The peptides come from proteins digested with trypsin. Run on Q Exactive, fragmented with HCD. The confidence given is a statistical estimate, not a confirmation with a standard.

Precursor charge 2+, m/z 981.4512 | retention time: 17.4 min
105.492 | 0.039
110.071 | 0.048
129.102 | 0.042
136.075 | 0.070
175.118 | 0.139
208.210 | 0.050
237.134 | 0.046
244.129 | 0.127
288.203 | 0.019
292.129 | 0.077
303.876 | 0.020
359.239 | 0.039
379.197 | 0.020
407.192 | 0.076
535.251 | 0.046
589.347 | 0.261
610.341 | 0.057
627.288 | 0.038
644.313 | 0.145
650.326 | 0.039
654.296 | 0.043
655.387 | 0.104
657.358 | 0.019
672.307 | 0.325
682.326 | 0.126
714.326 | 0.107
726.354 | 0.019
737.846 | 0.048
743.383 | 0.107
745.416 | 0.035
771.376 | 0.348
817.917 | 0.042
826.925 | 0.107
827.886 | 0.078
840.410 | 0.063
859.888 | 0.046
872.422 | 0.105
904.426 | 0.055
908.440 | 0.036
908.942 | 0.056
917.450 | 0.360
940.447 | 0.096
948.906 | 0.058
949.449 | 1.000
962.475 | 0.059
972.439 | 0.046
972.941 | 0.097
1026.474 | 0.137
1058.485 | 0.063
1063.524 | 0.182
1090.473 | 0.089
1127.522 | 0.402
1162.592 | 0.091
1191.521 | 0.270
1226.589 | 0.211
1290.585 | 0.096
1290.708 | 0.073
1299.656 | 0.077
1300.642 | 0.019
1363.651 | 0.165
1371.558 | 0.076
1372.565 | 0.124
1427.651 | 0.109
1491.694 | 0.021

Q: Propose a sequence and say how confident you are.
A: SGVYQHVTGEM[Oxidation]M[Oxidation]GGHAIR - 99%

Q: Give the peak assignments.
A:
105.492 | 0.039 ?
110.071 | 0.048 immonium H
129.102 | 0.042 ?
136.075 | 0.070 immonium Y
175.118 | 0.139 y1
208.210 | 0.050 ?
237.134 | 0.046 ?
244.129 | 0.127 b3
288.203 | 0.019 y2
292.129 | 0.077 ?
303.876 | 0.020 ?
359.239 | 0.039 y3
379.197 | 0.020 a4
407.192 | 0.076 b4
535.251 | 0.046 b5
589.347 | 0.261 ?
610.341 | 0.057 y6
627.288 | 0.038 ?
644.313 | 0.145 a6
650.326 | 0.039 ?
654.296 | 0.043 b6-H2O
655.387 | 0.104 ?
657.358 | 0.019 ?
672.307 | 0.325 b6
682.326 | 0.126 y13-CH4SO 2+
714.326 | 0.107 y13 2+
726.354 | 0.019 ?
737.846 | 0.048 ?
743.383 | 0.107 a7
745.416 | 0.035 ?
771.376 | 0.348 b7
817.917 | 0.042 ?
826.925 | 0.107 ?
827.886 | 0.078 y15-CH4SO 2+
840.410 | 0.063 y8-CH4SO
859.888 | 0.046 y15 2+
872.422 | 0.105 b8
904.426 | 0.055 ?
908.440 | 0.036 ?
908.942 | 0.056 ?
917.450 | 0.360 ?
940.447 | 0.096 ?
948.906 | 0.058 ?
949.449 | 1.000 precursor-CH4SO 2+
962.475 | 0.059 ?
972.439 | 0.046 precursor-H2O 2+
972.941 | 0.097 precursor-NH3 2+
1026.474 | 0.137 y10-CH4SO
1058.485 | 0.063 b10
1063.524 | 0.182 ?
1090.473 | 0.089 y10
1127.522 | 0.402 y11-CH4SO
1162.592 | 0.091 ?
1191.521 | 0.270 y11
1226.589 | 0.211 y12-CH4SO
1290.585 | 0.096 y12
1290.708 | 0.073 ?
1299.656 | 0.077 ?
1300.642 | 0.019 ?
1363.651 | 0.165 y13-CH4SO
1371.558 | 0.076 ?
1372.565 | 0.124 ?
1427.651 | 0.109 y13
1491.694 | 0.021 ?

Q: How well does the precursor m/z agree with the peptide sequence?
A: The m/z calculates to 981.4515, so the error is -0.3 ppm.

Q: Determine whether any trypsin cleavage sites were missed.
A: Missed cleavages: none.

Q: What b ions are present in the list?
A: b3, b4, b5, b6, b7, b8 and b10.

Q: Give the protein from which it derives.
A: Cathepsin B (CTSB, P07858), residues 264 to 281.